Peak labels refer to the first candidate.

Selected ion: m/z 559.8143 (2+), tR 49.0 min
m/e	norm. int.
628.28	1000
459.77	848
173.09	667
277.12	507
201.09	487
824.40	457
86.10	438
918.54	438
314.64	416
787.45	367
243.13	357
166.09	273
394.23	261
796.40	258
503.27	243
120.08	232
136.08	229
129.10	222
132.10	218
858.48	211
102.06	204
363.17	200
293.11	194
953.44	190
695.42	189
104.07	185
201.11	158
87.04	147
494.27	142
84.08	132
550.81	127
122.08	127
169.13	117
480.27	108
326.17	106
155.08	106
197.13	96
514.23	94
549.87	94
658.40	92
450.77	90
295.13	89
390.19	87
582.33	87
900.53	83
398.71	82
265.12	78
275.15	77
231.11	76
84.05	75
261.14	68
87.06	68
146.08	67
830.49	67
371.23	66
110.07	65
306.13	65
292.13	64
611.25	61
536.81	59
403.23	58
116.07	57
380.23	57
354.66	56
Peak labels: 132.10 -> y1+ +L, 261.14 -> y2+ +E, 918.54 -> y7+, 459.77 -> y7++, 201.09 -> b2+ +AE, 582.33 -> b5+ +PRK, 695.42 -> b6+ +I, 858.48 -> b7+ +Y, 494.27 -> b8++ +E, 243.13 -> y2-H2O+, 900.53 -> y7-H2O+, 450.77 -> y7-H2O++, 173.09 -> a2+, 830.49 -> a7+, 550.81 -> prec-H2O++, 658.40 -> int(PRKIY), 787.45 -> int(PRKIYE), 84.05 -> Imm-E-H2O, 84.08 -> Imm-K-NH3, 86.10 -> Imm-L/I, 102.06 -> Imm-E, 136.08 -> Imm-Y
Putative IDs:
1) AEPRKIYEL	99%
Mods: none; Formula: C51H83N13O15; Calculated monoisotopic mass: 1117.6132 Da; Error: +0.8 ppm; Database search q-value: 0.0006; From protein: Chromodomain-helicase-DNA-binding protein 1-like (CHD1L, Q86WJ1); Protein positions: 760-768; Protein's organism: Homo sapiens; Measured neutral mass: 1117.614 Da
Probable second peptide in the scan: RENNNPVEF [z=2] - 166.09 -> y1+, 295.13 -> y2+, 514.23 -> b4+, 628.28 -> b5+, 824.40 -> b7+, 953.44 -> b8+

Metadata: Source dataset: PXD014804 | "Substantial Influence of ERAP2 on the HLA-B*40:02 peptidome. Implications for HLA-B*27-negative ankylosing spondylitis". The sample was obtained from Homo sapiens. Sample conditions: strain: HMy2.C1R transfected with HLA-B*40:02; material: B lymphoblastoid cells; extract: HLA class I-bound peptides (W6/32 immunoaffinity, acid elution). The spectra come from peptides that were not subjected to protease digestion. Peptides were fragmented with HCD and the spectra were recorded on Q Exactive.